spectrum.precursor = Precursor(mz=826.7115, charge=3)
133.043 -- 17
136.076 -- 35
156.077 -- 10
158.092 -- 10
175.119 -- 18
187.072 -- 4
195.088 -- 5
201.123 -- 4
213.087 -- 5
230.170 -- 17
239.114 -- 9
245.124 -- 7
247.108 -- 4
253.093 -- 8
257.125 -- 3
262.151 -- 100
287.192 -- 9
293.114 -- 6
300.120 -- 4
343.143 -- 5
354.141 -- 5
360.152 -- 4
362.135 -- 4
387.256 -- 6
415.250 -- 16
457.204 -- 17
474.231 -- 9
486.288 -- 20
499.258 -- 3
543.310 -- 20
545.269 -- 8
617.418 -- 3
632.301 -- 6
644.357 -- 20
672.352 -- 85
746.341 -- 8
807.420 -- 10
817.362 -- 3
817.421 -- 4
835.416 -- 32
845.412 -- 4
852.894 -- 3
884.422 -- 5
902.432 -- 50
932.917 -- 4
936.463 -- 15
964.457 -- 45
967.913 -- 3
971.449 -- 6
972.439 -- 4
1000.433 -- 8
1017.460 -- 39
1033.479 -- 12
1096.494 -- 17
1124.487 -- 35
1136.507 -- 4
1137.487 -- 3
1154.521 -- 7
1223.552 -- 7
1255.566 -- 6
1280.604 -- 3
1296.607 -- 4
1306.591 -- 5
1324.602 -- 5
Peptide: [TMT6plex]-GQAGEYEC[Carbamidomethyl]VTHN[Deamidated]GVNSAPDSR
Assignment confidence: 99%
Theoretical neutral mass: 2477.1080 Da
Precursor mass error: +1.9 ppm
Explained intensity: 91%
Backbone bonds with an ion: 19 of 20
From protein: IgLON family member 5 (Iglon5, Q8HW98)
Position in protein: 188-208
Peak annotations: 175.119 y1+, 262.151 y2+, 474.231 y4+, 545.269 y5+, 632.301 y6+, 746.341 y7+, 845.412 y8+, 902.432 y9+, 1017.460 y10+, 1154.521 y11+, 1255.566 y12+, 287.192 b1+, 415.250 b2+, 486.288 b3+, 543.310 b4+, 672.352 b5+, 835.416 b6+, 964.457 b7+, 1124.487 b8+, 1223.552 b9+, 1324.602 b10+, 817.362 b13++, 158.092 y1-NH3+, 245.124 y2-NH3+, 360.152 y3-NH3+, 457.204 y4-NH3+, 884.422 y9-H2O+, 1000.433 y10-NH3+, 1136.507 y11-H2O+, 1137.487 y11-NH3+, 1306.591 b10-H2O+, 387.256 a2+, 644.357 a5+, 807.420 a6+, 936.463 a7+, 1096.494 a8+, 1296.607 a10+, 187.072 int GE, 201.123 int VT, 213.087 int PD, 239.114 int TH, 253.093 int HN[Deamidated], 257.125 int QAG, 293.114 int EY, 300.120 int PDS, 354.141 int THN[Deamidated], 133.043 imm C(cam), 136.076 imm Y, 230.170 tag ion

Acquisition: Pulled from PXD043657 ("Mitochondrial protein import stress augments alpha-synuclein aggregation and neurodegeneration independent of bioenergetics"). Sample organism: Mus musculus. Sample details: material: spinal cord, Triton X-100 insoluble fraction; extract: 0.5% Triton X-100 insoluble fraction. Digestion enzyme: trypsin. Tandem mass spectra were obtained on Orbitrap Fusion Lumos.